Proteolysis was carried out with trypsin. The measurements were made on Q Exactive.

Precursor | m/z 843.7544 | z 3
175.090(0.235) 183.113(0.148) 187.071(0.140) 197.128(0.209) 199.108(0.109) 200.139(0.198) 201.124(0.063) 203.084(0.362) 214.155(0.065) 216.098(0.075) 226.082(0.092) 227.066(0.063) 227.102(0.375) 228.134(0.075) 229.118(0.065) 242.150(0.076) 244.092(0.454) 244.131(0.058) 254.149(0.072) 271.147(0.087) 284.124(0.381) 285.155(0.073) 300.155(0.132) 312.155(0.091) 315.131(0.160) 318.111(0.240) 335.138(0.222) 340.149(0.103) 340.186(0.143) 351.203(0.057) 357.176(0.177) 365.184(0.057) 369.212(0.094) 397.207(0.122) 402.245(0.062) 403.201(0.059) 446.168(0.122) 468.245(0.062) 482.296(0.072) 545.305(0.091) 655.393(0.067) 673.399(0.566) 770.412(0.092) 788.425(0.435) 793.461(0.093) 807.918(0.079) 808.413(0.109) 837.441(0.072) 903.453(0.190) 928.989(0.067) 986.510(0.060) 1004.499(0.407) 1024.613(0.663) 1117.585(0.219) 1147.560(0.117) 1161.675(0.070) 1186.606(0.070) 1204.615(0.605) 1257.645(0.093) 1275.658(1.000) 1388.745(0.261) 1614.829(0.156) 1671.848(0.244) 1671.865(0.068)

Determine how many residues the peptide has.
The peptide is 23 residues long.

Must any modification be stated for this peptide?
No.

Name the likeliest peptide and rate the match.
MADQIDALGPEIASLTDDQLREK, 99%

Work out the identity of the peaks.
673.399: y5, 788.425: y6, 903.453: y7, 1004.499: y8, 1117.585: y9, 1204.615: y10, 1275.658: y11, 1388.745: y12, 1614.829: y14, 807.918: y14^2, 1671.848: y15, 203.084: b2, 318.111: b3, 446.168: b4, 655.393: y5-H2O, 770.412: y6-H2O, 1186.606: y10-H2O, 1257.645: y11-H2O, 175.090: a2, 183.113: internal SL-H2O, 187.071: internal AD, 199.108: internal PE-CO, 201.124: internal SL, 214.155: internal QI-CO, 216.098: internal DQ-CO, 227.102: internal PE, 229.118: internal ID, 242.150: internal QI, 244.092: internal DQ, 284.124: internal GPE, 300.155: internal IDA, 315.131: internal ADQ, 340.186: internal PEI, 357.176: internal DQI, 397.207: internal LGPE, 808.413: y14^2+i

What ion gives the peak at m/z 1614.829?
The ion at m/z 1614.829 is y14, corresponding to the last 14 residues (PEIASLTDDQLREK), charge 1+.